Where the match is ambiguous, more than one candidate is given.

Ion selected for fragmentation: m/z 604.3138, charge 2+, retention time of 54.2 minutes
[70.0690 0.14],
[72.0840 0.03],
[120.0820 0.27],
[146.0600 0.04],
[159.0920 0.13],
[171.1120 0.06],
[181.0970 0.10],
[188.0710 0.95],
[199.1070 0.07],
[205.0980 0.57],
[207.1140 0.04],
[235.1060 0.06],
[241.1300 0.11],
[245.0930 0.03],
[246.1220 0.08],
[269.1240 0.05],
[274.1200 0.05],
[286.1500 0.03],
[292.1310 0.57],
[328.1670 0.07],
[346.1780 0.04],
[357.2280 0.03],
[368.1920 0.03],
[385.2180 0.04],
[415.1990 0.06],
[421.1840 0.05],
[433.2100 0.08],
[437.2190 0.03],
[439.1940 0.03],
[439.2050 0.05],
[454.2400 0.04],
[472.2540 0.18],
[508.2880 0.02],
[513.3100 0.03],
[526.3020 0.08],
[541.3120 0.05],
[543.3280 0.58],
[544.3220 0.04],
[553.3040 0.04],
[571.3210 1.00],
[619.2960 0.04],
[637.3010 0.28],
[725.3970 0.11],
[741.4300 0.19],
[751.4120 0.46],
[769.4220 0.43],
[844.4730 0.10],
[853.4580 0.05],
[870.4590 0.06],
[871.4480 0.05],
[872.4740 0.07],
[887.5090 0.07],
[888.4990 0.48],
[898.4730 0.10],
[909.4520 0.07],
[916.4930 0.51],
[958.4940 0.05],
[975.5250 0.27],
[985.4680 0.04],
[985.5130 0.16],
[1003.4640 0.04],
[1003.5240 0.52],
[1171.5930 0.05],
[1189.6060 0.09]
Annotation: y(1) +W 205.10, y(2) +S 292.13, y(3) +F 439.19, y(5) +PT 637.30, b(2) +RE 286.15, b(3) +V 385.22, b(4) +S 472.25, b(5) +V 571.32, b(7) +PT 769.42, b(8) +F 916.49, b(9) +S 1003.52, y(2)-H2O 274.12, y(3)-H2O 421.18, y(5)-H2O 619.30, b(2)-NH3 269.12, b(3)-NH3 368.19, b(4)-H2O 454.24, b(7)-H2O 751.41, b(8)-H2O 898.47, b(9)-H2O 985.51, a(3) 357.23, a(5) 543.33, a(7) 741.43, a(8) 888.50, a(9) 975.53, int(PT-CO) 171.11, int(PT-H2O) 181.10, int(PT) 199.11, int(PTF-H2O) 328.17, int(PTF) 346.18, int(PTFS) 433.21, imm. F 120.08, imm. W 159.09
Best hit: REVSVPTFSW [firm]
Elemental formula: C56H82N14O16 | Calculated monoisotopic mass: 1206.6033 Da | Mass error: +8.0 ppm | Cleavages seen: 7 of 9 | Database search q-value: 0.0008 | Measured neutral mass: 1206.613 Da

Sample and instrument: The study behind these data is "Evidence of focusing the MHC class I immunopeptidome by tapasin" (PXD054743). The sample originates from Homo sapiens. The sample: strain: LCL 721.220; material: B-lymphoblast cell line; genotype: HLA-B*44:02 with tapasin; extract: MHC class I immunoaffinity purified peptides, acid eluted; fraction: 7. There was no protease digestion in this experiment. MS used: TripleTOF 5600.